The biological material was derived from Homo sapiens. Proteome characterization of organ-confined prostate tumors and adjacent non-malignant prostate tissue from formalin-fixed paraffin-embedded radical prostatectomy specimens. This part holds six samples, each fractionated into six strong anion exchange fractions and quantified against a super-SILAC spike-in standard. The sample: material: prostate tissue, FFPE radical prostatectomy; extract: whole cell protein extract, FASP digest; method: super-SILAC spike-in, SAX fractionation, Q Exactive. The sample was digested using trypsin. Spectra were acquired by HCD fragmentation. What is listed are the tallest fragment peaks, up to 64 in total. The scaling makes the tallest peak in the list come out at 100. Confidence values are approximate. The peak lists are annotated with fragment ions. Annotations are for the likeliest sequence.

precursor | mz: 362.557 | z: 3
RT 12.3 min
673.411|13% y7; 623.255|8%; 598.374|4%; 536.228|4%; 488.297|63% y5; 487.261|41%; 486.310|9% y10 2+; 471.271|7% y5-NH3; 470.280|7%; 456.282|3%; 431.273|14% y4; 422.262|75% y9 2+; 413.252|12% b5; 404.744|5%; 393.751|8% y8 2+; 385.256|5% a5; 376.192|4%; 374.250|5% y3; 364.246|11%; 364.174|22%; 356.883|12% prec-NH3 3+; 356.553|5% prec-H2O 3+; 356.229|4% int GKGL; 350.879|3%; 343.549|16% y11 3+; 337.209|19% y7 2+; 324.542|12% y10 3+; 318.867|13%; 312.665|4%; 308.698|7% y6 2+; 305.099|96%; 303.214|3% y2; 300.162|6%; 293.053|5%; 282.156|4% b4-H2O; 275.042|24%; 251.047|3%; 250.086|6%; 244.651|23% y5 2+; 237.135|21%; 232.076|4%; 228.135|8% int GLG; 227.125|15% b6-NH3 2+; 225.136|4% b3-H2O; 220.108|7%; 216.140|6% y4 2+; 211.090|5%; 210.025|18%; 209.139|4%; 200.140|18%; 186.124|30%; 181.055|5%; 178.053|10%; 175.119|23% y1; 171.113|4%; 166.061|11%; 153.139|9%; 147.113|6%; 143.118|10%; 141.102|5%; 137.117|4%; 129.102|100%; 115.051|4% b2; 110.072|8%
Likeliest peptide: GGKGLGKGGAKR
Confidence: almost certain
Other possibilities: n/a
Theoretical neutral mass: 1084.6465 Da; Backbone bonds with an ion: 11 of 11; Protein match: Histone H4 (H4C1, P62805); Residues: 7-18; Organism: Homo sapiens; Order not shown by the fragments: none